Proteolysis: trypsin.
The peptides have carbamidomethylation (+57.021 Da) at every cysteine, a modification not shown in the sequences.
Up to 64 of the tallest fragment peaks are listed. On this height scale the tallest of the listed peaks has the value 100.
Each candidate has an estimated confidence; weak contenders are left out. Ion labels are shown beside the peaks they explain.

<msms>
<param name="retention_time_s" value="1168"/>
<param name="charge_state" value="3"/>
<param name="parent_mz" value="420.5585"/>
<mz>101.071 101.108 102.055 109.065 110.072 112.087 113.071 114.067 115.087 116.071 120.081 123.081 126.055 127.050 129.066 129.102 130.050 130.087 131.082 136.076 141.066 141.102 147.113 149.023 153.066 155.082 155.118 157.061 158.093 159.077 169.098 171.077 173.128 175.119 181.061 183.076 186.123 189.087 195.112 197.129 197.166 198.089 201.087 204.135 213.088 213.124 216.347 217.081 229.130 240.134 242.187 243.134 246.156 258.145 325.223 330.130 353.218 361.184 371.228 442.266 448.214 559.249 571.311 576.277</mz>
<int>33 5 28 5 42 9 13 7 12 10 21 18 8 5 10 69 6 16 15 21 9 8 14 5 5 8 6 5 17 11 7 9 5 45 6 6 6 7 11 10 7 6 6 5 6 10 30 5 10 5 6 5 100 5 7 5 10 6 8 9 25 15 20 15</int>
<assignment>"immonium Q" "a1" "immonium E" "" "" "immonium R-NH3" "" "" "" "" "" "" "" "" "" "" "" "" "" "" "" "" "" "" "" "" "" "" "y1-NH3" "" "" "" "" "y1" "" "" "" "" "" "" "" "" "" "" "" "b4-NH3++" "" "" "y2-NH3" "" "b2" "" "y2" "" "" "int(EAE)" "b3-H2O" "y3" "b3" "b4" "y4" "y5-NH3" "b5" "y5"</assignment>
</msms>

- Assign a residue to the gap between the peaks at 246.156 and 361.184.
  Subtraction gives 115.028, which matches the residue mass of aspartate (D) (115.027).

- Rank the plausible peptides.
  * KLEAELQSDAR (prob. 99%)

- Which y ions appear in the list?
  y1, y2, y3, y4 and y5.

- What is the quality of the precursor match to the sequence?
  The calculated m/z equals 420.5579; accordingly, the error equals +1.5 ppm.

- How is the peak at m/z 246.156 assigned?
  m/z 246.156 = y2; the last 2 residues (AR), charge 1+.